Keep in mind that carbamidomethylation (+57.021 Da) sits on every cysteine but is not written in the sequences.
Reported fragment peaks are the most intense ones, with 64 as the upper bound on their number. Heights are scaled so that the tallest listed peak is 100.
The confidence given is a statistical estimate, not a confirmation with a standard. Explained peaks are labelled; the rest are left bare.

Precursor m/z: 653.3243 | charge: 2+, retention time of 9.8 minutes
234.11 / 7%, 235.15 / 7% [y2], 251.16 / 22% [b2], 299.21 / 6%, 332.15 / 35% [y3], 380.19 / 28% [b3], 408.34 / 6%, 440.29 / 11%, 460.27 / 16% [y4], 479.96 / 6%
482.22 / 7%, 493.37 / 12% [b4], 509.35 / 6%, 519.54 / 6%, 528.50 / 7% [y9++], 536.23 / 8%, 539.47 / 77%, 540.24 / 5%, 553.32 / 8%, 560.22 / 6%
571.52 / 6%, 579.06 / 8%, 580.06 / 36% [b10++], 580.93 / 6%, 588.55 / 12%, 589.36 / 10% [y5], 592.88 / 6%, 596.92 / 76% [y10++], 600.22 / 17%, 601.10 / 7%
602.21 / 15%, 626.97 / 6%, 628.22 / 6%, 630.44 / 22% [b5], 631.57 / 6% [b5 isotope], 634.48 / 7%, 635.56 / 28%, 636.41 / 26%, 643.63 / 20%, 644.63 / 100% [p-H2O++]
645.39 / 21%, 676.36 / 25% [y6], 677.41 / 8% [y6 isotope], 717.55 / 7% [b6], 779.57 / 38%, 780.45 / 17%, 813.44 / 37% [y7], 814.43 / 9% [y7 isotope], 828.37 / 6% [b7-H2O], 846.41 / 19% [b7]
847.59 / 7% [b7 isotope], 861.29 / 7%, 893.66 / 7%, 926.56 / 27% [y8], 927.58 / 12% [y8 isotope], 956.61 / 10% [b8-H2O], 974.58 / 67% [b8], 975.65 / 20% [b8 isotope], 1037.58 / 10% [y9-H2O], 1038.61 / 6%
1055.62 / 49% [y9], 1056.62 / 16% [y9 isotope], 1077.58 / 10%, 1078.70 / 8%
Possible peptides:
  IHELHSEKPSE - 0.99
PTMs: none
Calculated monoisotopic mass: 1304.6361 Da
Error: -1.6 ppm
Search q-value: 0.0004
From protein: Ribosome-binding factor A (rbfA, P32731)
Organism: Bacillus subtilis
Precursor neutral mass: 1304.634 Da
Residues the ladder does not order: none

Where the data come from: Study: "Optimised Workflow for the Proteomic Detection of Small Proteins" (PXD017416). Sample species: Bacillus subtilis subsp. subtilis str. 168. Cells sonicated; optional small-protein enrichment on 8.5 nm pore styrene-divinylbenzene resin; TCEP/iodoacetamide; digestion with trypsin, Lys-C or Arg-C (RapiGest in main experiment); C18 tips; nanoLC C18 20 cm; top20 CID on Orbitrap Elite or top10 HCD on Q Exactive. Recorded for this sample: strain: 168 trp+; material: cells (intracellular proteins); extract: Lys-C digest; method: LTQ Orbitrap Elite, CID. Digestion: trypsin. Dissociation method: CID. Fragment m/z values are accurate only to about 0.5.